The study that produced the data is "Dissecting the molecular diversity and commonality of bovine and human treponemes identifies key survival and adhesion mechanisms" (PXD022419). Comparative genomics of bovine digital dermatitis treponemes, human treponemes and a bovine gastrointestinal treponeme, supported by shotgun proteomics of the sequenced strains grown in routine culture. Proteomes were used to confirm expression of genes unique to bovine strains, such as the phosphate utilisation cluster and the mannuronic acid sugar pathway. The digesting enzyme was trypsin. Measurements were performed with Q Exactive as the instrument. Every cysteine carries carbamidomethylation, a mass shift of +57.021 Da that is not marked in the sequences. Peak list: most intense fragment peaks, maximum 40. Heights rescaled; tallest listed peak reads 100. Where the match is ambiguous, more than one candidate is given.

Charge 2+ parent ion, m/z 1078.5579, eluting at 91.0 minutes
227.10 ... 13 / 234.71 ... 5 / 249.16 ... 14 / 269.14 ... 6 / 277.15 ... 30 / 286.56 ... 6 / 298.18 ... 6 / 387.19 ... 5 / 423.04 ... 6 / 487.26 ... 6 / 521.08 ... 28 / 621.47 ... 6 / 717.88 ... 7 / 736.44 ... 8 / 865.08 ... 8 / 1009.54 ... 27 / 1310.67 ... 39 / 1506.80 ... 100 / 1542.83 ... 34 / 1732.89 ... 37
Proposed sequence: IYFPEPVTAESWFTSLIR (90%)
Calculated monoisotopic mass: 2155.0990 Da
Precursor mass error: +1.0 ppm
Bonds covered: 6 of 17
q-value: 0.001
Measured neutral mass: 2155.101 Da
Residues whose order the peaks leave open: I1-Y2, P4-E5, P6-V7, T8-E10, S11-W12, F13-R18
Assigned peaks:
y6+ 736.44
y8+ 1009.54
y11+ 1310.67
y13+ 1506.80
y15+ 1732.89
b2+ 277.15
a2+ 249.16
int. PE 227.10
int. PVT 298.18